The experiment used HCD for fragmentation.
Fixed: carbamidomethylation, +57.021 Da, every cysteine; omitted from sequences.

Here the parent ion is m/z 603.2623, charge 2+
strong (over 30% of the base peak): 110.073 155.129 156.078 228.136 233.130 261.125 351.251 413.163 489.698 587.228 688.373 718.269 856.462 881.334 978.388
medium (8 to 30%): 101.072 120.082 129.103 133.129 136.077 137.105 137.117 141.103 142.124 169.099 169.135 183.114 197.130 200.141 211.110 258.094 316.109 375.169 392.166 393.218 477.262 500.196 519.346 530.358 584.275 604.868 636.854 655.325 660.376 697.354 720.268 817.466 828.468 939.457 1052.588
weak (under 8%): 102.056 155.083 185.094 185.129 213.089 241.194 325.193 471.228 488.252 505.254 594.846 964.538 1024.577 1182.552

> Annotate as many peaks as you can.
| m/z | ion |
|---|---|
| 156.078 | y1+ +H |
| 316.109 | y2+ +C |
| 413.163 | y3+ +P |
| 500.196 | y4+ +S |
| 587.228 | y5+ +S |
| 718.269 | y6+ +M |
| 881.334 | y7+ +Y |
| 978.388 | y8+ +P |
| 489.698 | y8++ |
| 228.136 | b2+ +IN |
| 325.193 | b3+ +P |
| 488.252 | b4+ +Y |
| 211.110 | b2-NH3+ |
| 471.228 | b4-NH3+ |
| 200.141 | a2+ |
| 185.094 | internal SP |
| 233.130 | internal PY-CO |
| 258.094 | internal PC |
| 261.125 | internal PY |
| 375.169 | internal NPY |
| 392.166 | internal PYM |
| 110.073 | imm(H) |
| 136.077 | imm(Y) |

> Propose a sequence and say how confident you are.
INPYMSSPCH (confidence 0.99)

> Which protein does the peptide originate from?
Large ribosomal subunit protein uL22 (RPL17, P18621), residues 136 to 145.

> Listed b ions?
b2, b3 and b4.

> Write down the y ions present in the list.
y1, y2, y3, y4, y5, y6, y7 and y8.